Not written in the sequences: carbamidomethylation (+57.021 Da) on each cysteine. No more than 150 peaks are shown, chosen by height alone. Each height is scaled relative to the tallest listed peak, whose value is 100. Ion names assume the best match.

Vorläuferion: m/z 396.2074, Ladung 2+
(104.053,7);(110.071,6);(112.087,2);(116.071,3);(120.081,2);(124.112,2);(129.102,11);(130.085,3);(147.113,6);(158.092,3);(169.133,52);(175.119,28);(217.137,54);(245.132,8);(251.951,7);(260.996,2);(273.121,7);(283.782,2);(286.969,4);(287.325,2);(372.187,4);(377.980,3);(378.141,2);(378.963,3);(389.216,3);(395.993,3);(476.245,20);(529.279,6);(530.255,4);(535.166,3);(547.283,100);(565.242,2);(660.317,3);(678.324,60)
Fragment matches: y5+ 547.283, y6+ 678.324, a2+ 217.137, y1+ 175.119, y4+ 476.245, b2+ 245.132, y2-NH3+ 273.121, imm M 104.053, y5-NH3+ 530.255, y3-NH3+ 372.187, y3+ 389.216, y6-H2O+ 660.317, y1-NH3+ 158.092, imm R-NH3 112.087
Proposed peptide: IMASVDR - confident
Modified residues: none
Molecular formula: C32H58N10O11S
Error: -0.6 ppm
Cleavages seen: 5 of 6
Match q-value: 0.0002
Protein match: Altered inheritance rate of mitochondria protein 25 (AIM25, P47140)
Taxon: Saccharomyces cerevisiae
Order not shown by the fragments: V5-D6

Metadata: Sample origin: Saccharomyces cerevisiae. Mitochondria solubilised in digitonin for blue-native PAGE slices, or in Laemmli buffer for SDS-PAGE sections; in-gel tryptic digestion; nano-LC C18 reversed phase; Orbitrap Exploris 480, positive mode, data-dependent HCD MS/MS, label-free. Sample details: material: mitochondria. enzyme=trypsin. MS instrument: Orbitrap Exploris 480.